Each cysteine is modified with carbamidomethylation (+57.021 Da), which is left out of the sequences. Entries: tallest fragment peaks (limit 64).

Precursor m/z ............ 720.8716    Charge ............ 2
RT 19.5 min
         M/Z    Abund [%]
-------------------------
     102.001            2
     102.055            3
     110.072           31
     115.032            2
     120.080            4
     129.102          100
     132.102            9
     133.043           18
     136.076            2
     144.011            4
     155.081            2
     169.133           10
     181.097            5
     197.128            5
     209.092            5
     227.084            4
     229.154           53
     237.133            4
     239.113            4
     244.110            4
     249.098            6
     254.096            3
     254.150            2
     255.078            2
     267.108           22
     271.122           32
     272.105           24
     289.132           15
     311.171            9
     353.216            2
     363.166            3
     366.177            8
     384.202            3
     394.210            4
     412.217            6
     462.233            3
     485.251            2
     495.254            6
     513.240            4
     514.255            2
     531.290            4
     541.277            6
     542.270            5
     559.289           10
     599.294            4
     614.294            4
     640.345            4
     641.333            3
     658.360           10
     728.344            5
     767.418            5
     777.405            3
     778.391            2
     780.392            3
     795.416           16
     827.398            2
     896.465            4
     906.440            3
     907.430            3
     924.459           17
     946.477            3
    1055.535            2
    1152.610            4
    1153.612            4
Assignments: y1 +L at 132.102; y2 +P at 229.154; y4 +HE at 495.254; y9 at 1055.535; y10 +P at 1152.610; b2 +CK at 289.132; b4 +PV at 485.251; b5 +N at 599.294; b8 +TFV at 946.477; b9++ +H at 542.270; b2-H2O at 271.122; b2-NH3 at 272.105; a1 at 133.043; PVN internal at 311.171; NTF internal at 363.166; VHE internal at 366.177; FVH internal at 384.202; PVNT internal at 412.217; VNTF internal at 462.233; FVHE internal at 513.240; PVNTF internal at 559.289; imm. E at 102.055; imm. H at 110.072; imm. F at 120.080; y10 iso1 at 1153.612
Best match: CKPVNTFVHEPL (prob. 0.99)
Modified residues: only the fixed ones; Elemental formula: C65H101N17O18S; Theoretical neutral mass: 1439.7231 Da; Matched intensity: 48%; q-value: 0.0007; Protein: Ribonuclease pancreatic (RNASE1, P07998); Cleavage: one end was not made by the enzyme; Residues whose order the peaks leave open: C1-K2, T6-V8

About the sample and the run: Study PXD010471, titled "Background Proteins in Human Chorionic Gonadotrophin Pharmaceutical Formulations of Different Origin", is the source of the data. The sample material stems from Homo sapiens. Formulations dissolved in 50 mM TEAB, reduced with DTT, alkylated with iodoacetamide, trypsin-digested overnight; LC-MS/MS on a Q Exactive. Digest: trypsin. The instrument in this experiment was Q Exactive; ions were fragmented by HCD.